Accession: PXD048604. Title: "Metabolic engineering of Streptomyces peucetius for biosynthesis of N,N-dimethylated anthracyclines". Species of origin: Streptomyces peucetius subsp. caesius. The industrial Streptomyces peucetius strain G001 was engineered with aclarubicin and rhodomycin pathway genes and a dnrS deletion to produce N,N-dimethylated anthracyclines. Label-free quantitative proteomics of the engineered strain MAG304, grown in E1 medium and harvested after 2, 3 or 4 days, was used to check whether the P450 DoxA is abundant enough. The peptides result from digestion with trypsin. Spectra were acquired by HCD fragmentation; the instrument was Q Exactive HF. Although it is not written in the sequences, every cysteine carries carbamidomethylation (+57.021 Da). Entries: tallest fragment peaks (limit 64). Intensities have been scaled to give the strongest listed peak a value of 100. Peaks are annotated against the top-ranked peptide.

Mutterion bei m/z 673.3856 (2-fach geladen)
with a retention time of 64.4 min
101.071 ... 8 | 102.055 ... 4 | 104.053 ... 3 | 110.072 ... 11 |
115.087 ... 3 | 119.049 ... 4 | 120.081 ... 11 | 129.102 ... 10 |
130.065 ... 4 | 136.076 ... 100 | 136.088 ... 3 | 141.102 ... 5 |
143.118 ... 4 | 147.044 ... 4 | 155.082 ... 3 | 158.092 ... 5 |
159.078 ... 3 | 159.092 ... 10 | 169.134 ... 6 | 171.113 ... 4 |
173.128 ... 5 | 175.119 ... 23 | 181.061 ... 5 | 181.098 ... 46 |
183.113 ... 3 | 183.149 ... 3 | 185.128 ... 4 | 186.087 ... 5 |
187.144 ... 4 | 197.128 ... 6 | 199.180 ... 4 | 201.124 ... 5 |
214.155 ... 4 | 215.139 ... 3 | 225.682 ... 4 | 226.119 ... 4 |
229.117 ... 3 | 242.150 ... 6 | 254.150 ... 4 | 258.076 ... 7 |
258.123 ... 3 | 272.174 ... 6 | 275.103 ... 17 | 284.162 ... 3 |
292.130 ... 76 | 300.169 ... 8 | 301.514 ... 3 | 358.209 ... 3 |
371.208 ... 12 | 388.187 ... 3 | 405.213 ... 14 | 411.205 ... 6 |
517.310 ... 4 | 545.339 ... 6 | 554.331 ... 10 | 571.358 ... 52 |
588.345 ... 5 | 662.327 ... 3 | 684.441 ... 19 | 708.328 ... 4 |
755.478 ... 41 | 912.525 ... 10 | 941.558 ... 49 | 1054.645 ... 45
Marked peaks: 175.12 y(1), 571.36 y(5), 684.44 y(6), 755.48 y(7), 941.56 y(8), 1054.65 y(9), 292.13 b(2), 405.21 b(3), 662.33 b(5), 158.09 y(1)-NH3, 358.21 y(3)-NH3, 554.33 y(5)-NH3, 275.10 b(2)-NH3, 388.19 b(3)-NH3, 169.13 int. PV-CO, 173.13 int. SL-CO, 183.11 int. SL-H2O, 185.13 int. AI, 197.13 int. PV, 201.12 int. SL, 214.16 int. QL-CO, 242.15 int. QL, 258.12 int. WA, 272.17 int. LW-CO, 284.16 int. PVS, 300.17 int. LW, 371.21 int. LWA, 101.07 Q immonium, 136.08 Y immonium, 159.09 W immonium
Top candidate: YQLWAIPVSLR, probability 99%
Mods: none
Error: +0.9 ppm
Matched intensity: 73%
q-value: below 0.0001
Source protein: PH domain-containing protein (OGH68_23000, A0ABY6IAK9)
Species: Streptomyces peucetius
Precursor neutral mass: 1344.757 Da
Order taken from the database: Y1-Q2, P7-L10